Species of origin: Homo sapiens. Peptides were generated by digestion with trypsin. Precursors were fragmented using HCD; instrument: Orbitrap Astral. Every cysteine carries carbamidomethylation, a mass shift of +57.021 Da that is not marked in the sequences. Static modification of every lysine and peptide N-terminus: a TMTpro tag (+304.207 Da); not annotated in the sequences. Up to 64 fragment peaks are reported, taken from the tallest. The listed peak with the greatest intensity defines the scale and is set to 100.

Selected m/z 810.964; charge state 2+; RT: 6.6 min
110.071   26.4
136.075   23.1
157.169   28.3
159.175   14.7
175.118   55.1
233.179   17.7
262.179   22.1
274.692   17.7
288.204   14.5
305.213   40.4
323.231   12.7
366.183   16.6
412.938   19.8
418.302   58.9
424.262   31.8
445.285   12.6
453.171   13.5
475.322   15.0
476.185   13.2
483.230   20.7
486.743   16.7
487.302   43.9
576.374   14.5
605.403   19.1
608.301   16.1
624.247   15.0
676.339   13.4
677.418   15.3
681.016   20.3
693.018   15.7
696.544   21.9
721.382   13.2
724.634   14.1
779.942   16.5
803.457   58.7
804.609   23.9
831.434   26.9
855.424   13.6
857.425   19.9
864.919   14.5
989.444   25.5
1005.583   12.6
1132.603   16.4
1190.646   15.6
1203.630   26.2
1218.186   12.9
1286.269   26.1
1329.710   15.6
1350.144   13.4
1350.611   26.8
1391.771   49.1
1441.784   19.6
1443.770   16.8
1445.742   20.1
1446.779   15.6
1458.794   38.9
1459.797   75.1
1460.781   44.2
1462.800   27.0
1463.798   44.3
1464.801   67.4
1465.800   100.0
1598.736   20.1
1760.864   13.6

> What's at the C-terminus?
It is arginine (R).

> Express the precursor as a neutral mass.
1619.913 Da, where the mass equals 2 times (m/z − 1.00728).

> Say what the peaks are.
mz,ion
175.118,y1 +R
288.204,y2 +L
487.302,y4 +QA
831.434,y8
1132.603,y11 +TSL
1203.630,y12 +A
418.302,b1 +L
677.418,b4 +ATS
1005.583,b8
305.213,tag ion

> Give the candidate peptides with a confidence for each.
LATSLGASEQALR
Probability correct: 99%

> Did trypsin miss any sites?
No missed cleavages.

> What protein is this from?
Lysophospholipid acyltransferase 5 (LPCAT3, Q6P1A2), residues 31 to 43.

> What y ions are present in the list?
y1, y2, y4, y8, y11 and y12.